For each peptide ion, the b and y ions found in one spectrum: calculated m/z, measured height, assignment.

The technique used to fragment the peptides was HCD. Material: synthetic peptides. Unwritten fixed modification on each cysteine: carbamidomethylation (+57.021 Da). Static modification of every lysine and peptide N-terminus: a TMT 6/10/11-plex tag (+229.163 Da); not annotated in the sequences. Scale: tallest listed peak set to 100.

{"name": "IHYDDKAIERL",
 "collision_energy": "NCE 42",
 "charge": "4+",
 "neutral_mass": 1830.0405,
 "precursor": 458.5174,
 "m_z": [132.102, 240.660, 288.203, 322.192, 343.254, 379.705, 410.901, 417.246, 434.580, 437.219, 472.275, 479.816, 480.313, 530.330, 537.329, 594.843, 601.367, 676.375, 758.403, 772.430, 873.430],
 "ab": [2, 16, 9, 2, 100, 9, 6, 11, 2, 7, 2, 9, 47, 5, 7, 9, 7, 4, 1, 2, 1],
 "assignment": ["y1", "b2^2+", "y2", "b3^2+", "b1", "b4^2+", "b6^3+", "y3", "b7^3+", "b5^2+", "b8^3+", "y6^2+", "b2", "y4", "y7^2+", "y8^2+", "y5", "y9^2+", "b4", "b9^2+", "b5"]}

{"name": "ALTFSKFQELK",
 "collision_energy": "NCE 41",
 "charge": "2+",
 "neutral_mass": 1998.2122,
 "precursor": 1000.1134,
 "m_z": [301.207, 376.276, 414.291, 489.360, 515.339, 553.852, 618.402, 625.897, 627.387, 662.407, 669.413, 691.416, 742.948, 746.461, 749.440, 755.937, 793.471, 812.479, 850.013, 893.529, 1106.697, 1250.787, 1253.766, 1337.819, 1381.824, 1484.888, 1510.867, 1585.935, 1623.951, 1699.019],
 "ab": [100, 70, 61, 46, 55, 8, 28, 3, 6, 30, 5, 10, 5, 24, 26, 13, 6, 8, 5, 35, 29, 9, 17, 19, 18, 8, 18, 8, 6, 3],
 "assignment": ["b1", "y1", "b2", "y2", "b3", "b6^2+", "y3", "y6^2+", "b7^2+", "b4", "y7^2+", "b8^2+", "y8^2+", "y4", "b5", "b9^2+", "y9^2+", "b10^2+", "y10^2+", "y5", "b6", "y6", "b7", "y7", "b8", "y8", "b9", "y9", "b10", "y10"]}

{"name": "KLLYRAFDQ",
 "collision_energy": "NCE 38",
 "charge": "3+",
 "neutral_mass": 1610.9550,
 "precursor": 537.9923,
 "m_z": [147.076, 262.103, 294.218, 350.760, 407.302, 488.833, 566.884, 587.428, 602.403, 636.310, 675.937, 733.450, 799.373, 912.457, 1025.542],
 "ab": [47, 37, 63, 58, 100, 58, 5, 11, 5, 5, 5, 16, 21, 16, 21],
 "assignment": ["y1", "y2", "b1^2+", "b2^2+", "b3^2+", "b4^2+", "b5^2+", "b1", "b6^2+", "y5", "b7^2+", "b8^2+", "y6", "y7", "y8"]}